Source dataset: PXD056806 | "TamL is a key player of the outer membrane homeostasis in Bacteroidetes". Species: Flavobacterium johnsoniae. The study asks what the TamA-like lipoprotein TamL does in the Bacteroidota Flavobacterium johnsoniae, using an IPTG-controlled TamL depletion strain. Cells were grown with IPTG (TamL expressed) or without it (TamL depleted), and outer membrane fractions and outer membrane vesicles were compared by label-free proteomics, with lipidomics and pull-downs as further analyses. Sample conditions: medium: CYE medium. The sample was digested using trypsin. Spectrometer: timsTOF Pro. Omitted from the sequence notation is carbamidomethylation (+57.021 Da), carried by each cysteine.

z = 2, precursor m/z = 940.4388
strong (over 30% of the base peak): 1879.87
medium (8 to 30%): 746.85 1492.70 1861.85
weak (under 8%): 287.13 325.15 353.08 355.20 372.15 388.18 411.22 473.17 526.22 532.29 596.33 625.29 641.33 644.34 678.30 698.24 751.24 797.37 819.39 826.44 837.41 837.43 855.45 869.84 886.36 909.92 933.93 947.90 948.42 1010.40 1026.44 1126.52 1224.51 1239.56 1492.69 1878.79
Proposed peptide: QGTTPGVNVSFNSGNMNR
Match confidence: strong, 90%
Elemental formula: C76H122N26O28S; Monoisotopic mass: 1878.8643 Da; Precursor error: -0.6 ppm; Share of listed intensity explained: 64%; Backbone bonds with an ion: 5 of 17; Termini: one end was not made by the enzyme
Fragment annotation: b3 at 287.13, int(TPGV) at 355.20, b4 at 388.18, b7 at 641.33, y6 at 678.30, y14^2 at 746.85, y15^2 at 797.37, b9-NH3 at 837.41, y9 at 1026.44, y11 at 1239.56, y14 at 1492.70, precursor at 1879.87